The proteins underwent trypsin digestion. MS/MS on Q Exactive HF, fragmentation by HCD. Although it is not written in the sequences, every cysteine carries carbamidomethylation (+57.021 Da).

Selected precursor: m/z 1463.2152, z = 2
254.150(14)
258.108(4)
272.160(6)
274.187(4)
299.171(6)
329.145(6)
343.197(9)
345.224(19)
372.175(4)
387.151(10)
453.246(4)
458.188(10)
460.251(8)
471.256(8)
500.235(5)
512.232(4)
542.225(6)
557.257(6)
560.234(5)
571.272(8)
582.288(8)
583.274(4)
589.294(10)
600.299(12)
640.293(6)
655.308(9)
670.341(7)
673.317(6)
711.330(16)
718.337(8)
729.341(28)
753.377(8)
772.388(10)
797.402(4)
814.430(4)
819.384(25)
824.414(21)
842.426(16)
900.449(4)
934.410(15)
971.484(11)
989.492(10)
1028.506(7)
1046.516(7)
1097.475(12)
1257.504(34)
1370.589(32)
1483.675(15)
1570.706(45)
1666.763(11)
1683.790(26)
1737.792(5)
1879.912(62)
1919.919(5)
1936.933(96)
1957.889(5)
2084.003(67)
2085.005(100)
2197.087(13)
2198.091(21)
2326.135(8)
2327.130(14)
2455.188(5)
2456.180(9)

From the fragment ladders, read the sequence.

The precursor's neutral mass is 2924.416 Da, given m/z 1463.2152 and charge 2+.

With water plus a proton (19.018) as the starting point, the y ladder from the C-terminus reads:
y2 274.187: +255.169 = a gap (could be R + V, in either order)
y3 345.224: +71.037 = A
y4 460.251: +115.027 = D
y5 589.294: +129.043 = E
y6 718.337: +129.043 = E
y7 819.384: +101.047 = T
y8 934.410: +115.026 = D
y9 1097.475: +163.065 = Y
y10 1257.504: +160.029 = C(+57.02)
y11 1370.589: +113.085 = L/I
y12 1483.675: +113.086 = L/I
y13 1570.706: +87.031 = S
y14 1683.790: +113.084 = L/I
y16 1879.912: +196.122 = a gap (could be P + V, in either order)
y17 1936.933: +57.021 = G
y18 2084.003: +147.070 = F
y19 2197.087: +113.084 = L/I
y20 2326.135: +129.048 = E
y21 2455.188: +129.053 = E
Difference between MH+ and the last y ion: 470.24 = a stretch that the mass alone does not identify

The b series is read from the N-terminus and starts from a proton (1.007):
b? 272.160: +271.153 = a stretch that the mass alone does not identify
b? 343.197: +71.037 = A
b? 471.256: +128.059 = Q
b? 600.299: +129.043 = E
b? 729.341: +129.042 = E
b? 842.426: +113.085 = L/I
b? 989.492: +147.066 = F
b? 1046.516: +57.024 = G

Sequence with mass gaps: [gap 271.153]AQEELFG[gap 196.122]LSLLCYDTEEDA[gap 255.169]. Each L may be isoleucine.

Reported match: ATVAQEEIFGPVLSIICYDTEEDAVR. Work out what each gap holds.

ATV accounts for the 271.153 gap (calc. 271.153).
PV accounts for the 196.122 gap (calc. 196.121).
VR accounts for the 255.169 gap (calc. 255.170).
Peptide mass: 2924.411 Da (calculated).

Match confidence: 99%
Peak identities:
254.150	b3-H2O
258.108	internal QE
272.160	b3
274.187	y2
299.171	internal VAQ
329.145	internal AQE
343.197	b4
345.224	y3
372.175	internal EEI
387.151	internal QEE
453.246	b5-H2O
458.188	internal AQEE
460.251	y4
471.256	b5
500.235	internal QEEI
582.288	b6-H2O
583.274	b6-NH3
589.294	y5
600.299	b6
711.330	b7-H2O
718.337	y6
729.341	b7
814.430	a8
819.384	y7
824.414	b8-H2O
842.426	b8
934.410	y8
971.484	b9-H2O
989.492	b9
1028.506	b10-H2O
1046.516	b10
1097.475	y9
1257.504	y10
1370.589	y11
1483.675	y12
1570.706	y13
1666.763	y14-NH3
1683.790	y14
1879.912	y16
1919.919	y17-NH3
1936.933	y17
2084.003	y18
2085.005	y18 13C
2197.087	y19
2198.091	y19 13C
2326.135	y20
2327.130	y20 13C
2455.188	y21
2456.180	y21 13C